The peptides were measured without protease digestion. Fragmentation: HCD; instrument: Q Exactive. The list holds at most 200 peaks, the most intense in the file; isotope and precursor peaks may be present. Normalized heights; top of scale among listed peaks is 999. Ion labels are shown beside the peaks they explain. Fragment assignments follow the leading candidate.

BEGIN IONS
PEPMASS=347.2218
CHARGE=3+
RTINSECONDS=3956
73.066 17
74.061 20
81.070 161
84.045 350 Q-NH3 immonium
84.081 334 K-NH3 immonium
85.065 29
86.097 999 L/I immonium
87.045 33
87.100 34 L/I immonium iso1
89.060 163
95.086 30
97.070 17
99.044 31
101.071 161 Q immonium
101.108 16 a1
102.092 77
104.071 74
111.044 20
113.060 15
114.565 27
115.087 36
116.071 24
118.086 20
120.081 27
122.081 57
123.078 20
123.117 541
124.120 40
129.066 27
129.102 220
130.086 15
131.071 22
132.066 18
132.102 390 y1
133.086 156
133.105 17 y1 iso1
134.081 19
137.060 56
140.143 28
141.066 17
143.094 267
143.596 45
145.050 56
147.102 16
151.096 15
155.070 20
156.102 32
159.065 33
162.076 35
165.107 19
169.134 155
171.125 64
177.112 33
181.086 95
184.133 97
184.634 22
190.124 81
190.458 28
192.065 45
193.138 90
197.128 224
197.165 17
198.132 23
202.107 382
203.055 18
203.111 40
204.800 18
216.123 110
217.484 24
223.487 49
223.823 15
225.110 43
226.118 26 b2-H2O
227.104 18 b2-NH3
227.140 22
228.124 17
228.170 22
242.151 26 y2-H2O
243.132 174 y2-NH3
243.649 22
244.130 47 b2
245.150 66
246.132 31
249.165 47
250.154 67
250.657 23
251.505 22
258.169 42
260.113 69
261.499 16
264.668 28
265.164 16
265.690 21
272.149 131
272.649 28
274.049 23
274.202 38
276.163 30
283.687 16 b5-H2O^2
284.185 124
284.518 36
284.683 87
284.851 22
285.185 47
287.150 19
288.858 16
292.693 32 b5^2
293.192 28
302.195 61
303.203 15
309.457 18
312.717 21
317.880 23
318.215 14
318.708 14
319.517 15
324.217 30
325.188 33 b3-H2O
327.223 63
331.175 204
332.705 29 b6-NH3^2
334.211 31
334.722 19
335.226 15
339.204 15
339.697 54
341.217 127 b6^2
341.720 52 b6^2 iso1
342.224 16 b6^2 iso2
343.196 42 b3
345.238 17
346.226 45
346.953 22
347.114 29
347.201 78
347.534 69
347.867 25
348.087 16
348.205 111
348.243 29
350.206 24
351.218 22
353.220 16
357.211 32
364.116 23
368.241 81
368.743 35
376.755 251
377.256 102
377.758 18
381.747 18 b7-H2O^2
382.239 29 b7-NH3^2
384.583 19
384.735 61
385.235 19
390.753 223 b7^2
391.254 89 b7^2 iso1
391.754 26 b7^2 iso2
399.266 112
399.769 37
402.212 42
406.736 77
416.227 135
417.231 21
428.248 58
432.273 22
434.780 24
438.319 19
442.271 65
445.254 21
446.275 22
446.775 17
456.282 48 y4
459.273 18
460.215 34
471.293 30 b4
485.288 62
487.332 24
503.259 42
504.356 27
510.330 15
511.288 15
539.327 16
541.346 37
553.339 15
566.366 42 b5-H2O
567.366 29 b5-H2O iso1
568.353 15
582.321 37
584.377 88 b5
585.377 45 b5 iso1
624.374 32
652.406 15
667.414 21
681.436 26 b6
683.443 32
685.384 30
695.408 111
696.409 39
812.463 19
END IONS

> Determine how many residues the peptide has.
Length: 9 residues.

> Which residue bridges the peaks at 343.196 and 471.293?
Between the peaks lies a gap of 128.097, matching lysine (K), for which the residue mass is 128.095.

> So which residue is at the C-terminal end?
Leucine or isoleucine, i.e. L/I.

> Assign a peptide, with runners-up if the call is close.
* KDVKLPVQL (confidence 0.99)

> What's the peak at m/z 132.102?
The identity of the m/z 132.102 peak is y1: the last residue (L), charge 1+.